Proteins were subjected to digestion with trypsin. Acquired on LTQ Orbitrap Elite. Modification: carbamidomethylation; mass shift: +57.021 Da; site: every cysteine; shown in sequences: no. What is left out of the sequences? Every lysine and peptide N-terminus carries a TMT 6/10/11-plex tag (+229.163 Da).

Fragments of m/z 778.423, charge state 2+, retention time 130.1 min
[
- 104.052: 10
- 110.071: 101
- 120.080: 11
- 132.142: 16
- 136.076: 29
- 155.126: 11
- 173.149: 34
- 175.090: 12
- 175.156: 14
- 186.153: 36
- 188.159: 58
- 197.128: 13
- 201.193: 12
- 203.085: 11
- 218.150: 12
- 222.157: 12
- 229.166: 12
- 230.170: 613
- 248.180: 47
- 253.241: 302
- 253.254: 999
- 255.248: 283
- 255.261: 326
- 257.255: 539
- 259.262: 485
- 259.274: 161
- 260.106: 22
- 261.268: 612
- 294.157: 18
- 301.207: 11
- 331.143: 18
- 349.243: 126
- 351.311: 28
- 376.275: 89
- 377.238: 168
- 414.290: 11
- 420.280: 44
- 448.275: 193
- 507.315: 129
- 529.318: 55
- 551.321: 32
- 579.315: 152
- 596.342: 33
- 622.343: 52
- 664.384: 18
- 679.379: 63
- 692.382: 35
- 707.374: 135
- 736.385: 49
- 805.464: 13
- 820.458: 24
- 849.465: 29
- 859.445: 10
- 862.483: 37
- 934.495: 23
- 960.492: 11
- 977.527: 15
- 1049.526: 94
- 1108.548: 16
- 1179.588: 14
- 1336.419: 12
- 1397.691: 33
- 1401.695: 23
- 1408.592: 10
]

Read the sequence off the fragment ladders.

For precursor m/z 778.423 and charge 2+: neutral mass 1554.831 Da.

y series, C-terminal residue first, counted from water plus a proton (19.018):
y1 376.275: +357.257 = K(+229.16)
y2 507.315: +131.040 = M
y3 622.343: +115.028 = D
y4 736.385: +114.042 = N
y5 849.465: +113.080 = L/I
y6 977.527: +128.062 = Q
Delta mass, final y ion to intact peptide (MH+): 578.31 = a gap, perhaps W + Y, after taking off the terminal +229.16

With a proton (1.007) as the starting point, the b ladder from the N-terminus reads:
b1 377.238: +376.231 = F with the terminal +229.16
b2 448.275: +71.037 = A
b3 579.315: +131.040 = M
b4 707.374: +128.059 = Q
b5 820.458: +113.084 = L/I
b6 934.495: +114.037 = N
b7 1049.526: +115.031 = D
Between the last b ion and the whole peptide (MH+ - H2O): 488.30 = a gap, perhaps K(+229.16) + M

The peptide matched here is FAMQLNDMK; its mass is calculated as 1554.830 Da. The ladders do not distinguish L from I.

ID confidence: 99%
Fragment assignments: y1 (376.275), y2 (507.315), y3 (622.343), y4 (736.385), y5 (849.465), y6 (977.527), b1 (377.238), b2 (448.275), b3 (579.315), b4 (707.374), b5 (820.458), b6 (934.495), b7 (1049.526), y6-NH3 (960.492), a1 (349.243), a2 (420.280), a3 (551.321), a4 (679.379), int(AMQ) (331.143), Imm-M (104.052), Imm-F (120.080), tag ion (230.170)